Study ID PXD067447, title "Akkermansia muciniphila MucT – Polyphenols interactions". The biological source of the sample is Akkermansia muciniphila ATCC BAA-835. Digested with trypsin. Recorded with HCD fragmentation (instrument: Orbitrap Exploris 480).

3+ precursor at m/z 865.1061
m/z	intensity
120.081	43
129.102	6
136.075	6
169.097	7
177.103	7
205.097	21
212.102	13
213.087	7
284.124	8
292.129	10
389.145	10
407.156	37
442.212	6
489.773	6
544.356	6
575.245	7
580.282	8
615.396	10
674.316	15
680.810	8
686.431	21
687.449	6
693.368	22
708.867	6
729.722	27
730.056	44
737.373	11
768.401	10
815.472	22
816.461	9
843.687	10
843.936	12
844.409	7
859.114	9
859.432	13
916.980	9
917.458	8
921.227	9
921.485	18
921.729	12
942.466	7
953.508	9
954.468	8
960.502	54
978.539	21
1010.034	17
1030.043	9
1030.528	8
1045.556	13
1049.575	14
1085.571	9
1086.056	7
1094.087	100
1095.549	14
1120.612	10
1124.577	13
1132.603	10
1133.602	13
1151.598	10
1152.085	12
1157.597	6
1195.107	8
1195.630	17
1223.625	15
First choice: FGSDPAVSQERADIAAYEAAIRGAK
Est. probability: 50%
Other candidates: FGSDPAVSQERADIAAYEAAVRAAK (confidence 40%)
Matched peaks under the best match:
120.081  imm(F)
129.102  y1-18
136.075  imm(Y)
169.097  int. PA
177.103  a2
205.097  b2
213.087  int. DP
284.124  int. DPA
292.129  b3
389.145  b4-18
407.156  b4
489.773  y9^2
544.356  y5
575.245  b6
615.396  y6
674.316  b7
680.810  b13^2
686.431  y7
815.472  y8
859.432  prec-17^3
916.980  y17^2
960.502  y18^2
978.539  y9
1010.034  y19^2
1045.556  y20^2
1049.575  y10
1085.571  y21-17^2
1094.087  y21^2
1120.612  y11
1151.598  y22^2
1195.107  y23^2
1223.625  y24^2